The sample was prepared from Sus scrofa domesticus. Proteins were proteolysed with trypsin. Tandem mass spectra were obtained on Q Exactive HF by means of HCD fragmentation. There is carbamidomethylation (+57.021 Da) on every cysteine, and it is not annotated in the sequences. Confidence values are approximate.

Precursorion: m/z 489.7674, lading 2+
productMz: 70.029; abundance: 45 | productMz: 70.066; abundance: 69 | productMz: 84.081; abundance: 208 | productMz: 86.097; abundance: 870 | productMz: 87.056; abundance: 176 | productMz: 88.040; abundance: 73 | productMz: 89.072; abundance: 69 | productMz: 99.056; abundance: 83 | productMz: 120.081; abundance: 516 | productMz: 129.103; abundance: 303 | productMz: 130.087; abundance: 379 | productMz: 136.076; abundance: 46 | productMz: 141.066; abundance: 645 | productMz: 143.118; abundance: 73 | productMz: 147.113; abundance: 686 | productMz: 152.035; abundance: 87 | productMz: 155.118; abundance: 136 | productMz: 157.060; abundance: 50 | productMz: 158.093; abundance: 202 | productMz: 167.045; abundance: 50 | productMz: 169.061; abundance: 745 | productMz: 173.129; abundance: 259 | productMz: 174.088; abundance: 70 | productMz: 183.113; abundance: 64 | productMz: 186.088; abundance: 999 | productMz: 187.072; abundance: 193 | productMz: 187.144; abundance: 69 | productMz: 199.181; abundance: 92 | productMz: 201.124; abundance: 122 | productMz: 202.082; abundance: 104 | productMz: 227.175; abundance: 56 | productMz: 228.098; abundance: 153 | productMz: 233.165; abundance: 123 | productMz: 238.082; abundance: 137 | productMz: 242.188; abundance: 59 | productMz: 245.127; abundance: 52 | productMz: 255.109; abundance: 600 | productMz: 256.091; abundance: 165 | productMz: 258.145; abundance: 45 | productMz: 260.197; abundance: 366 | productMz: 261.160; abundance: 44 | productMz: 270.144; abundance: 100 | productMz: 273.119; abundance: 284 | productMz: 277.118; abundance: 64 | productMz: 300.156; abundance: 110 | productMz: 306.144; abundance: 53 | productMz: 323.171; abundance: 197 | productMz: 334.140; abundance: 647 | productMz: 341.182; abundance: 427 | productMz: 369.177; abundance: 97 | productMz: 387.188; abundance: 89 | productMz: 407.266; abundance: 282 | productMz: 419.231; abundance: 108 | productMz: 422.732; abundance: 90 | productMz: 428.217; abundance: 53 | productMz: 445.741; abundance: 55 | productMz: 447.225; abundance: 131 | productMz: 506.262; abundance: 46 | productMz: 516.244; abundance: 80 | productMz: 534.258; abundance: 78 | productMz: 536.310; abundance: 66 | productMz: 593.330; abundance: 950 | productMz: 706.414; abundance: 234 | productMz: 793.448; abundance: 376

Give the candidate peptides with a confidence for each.
ANSLGEFIK
Certainty: near certain
Close rivals: none found

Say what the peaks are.
147.113 (y1) | 260.197 (y2) | 407.266 (y3) | 536.310 (y4) | 593.330 (y5) | 706.414 (y6) | 793.448 (y7) | 186.088 (b2) | 273.119 (b3) | 129.103 (y1-H2O) | 130.087 (y1-NH3) | 242.188 (y2-H2O) | 169.061 (b2-NH3) | 255.109 (b3-H2O) | 256.091 (b3-NH3) | 369.177 (b4-NH3) | 158.093 (a2) | 245.127 (a3) | 173.129 (internal-SL-CO) | 174.088 (internal-NS-CO) | 183.113 (internal-SL-H2O) | 187.072 (internal-GE) | 201.124 (internal-SL) | 202.082 (internal-NS) | 233.165 (internal-FI-CO) | 258.145 (internal-SLG) | 261.160 (internal-FI) | 277.118 (internal-EF) | 300.156 (internal-LGE) | 334.140 (internal-GEF) | 387.188 (internal-SLGE) | 447.225 (internal-LGEF) | 84.081 (imm K-NH3) | 86.097 (imm L/I) | 87.056 (imm N) | 120.081 (imm F)

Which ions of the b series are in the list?
b2 and b3.

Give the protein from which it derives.
Laminin subunit alpha-2 (A0A8D1AS40), residues 1786 to 1794; it is shared, with other genes numbering 34.

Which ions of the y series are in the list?
y1, y2, y3, y4, y5, y6 and y7.